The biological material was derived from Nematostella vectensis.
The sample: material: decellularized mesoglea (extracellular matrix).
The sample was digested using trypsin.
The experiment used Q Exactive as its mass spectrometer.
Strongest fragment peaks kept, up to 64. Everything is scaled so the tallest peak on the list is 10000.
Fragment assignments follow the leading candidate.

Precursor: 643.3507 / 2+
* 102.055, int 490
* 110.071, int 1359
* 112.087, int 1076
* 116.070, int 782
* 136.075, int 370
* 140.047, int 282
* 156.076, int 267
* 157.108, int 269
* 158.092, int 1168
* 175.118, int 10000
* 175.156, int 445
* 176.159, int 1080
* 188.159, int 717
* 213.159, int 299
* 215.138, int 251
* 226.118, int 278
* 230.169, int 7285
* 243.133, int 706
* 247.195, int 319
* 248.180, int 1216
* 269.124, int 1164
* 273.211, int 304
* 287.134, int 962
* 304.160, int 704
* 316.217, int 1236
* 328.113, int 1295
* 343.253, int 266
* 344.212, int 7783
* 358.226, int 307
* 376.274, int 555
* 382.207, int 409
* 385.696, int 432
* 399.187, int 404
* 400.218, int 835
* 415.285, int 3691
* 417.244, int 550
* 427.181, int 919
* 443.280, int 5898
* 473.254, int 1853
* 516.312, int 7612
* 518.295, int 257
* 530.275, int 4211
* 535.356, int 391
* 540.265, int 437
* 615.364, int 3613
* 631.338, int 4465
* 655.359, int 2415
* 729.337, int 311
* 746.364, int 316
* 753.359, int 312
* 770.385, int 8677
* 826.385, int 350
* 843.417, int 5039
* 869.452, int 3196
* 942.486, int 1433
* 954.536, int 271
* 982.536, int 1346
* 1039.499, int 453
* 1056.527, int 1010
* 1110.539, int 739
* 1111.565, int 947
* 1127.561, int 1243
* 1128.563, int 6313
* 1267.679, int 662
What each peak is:
  175.118 y1 +R
  304.160 y2 +E
  417.244 y3 +L
  516.312 y4 +V
  631.338 y5 +D
  746.364 y6 +D
  843.417 y7 +P
  942.486 y8 +V
  344.212 b1 +[TMT6plex]-N
  443.280 b2 +V
  655.359 b4 +PD
  770.385 b5 +D
  869.452 b6 +V
  982.536 b7 +L
  157.108 y1-H2O
  158.092 y1-NH3
  287.134 y2-NH3
  400.218 y3-NH3
  729.337 y6-NH3
  826.385 y7-NH3
  753.359 b5-NH3
  316.217 a1
  415.285 a2
  954.536 a7
  213.159 int VL
  215.138 int LE-CO
  243.133 int LE
  328.113 int PDD
  427.181 int VPDD
  540.265 int PDDVL
  102.055 E immonium
  112.087 R-NH3 immonium
  230.169 tag ion
Match: [TMT6plex]-NVPDDVLER
Chance of being right: 99%
Not ruled out: none close
Molecular formula: C52[13C]4H93N14[15N]O19
Intensity explained: 71%
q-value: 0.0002
Organism: Nematostella vectensis
Precursor neutral mass: 1284.687 Da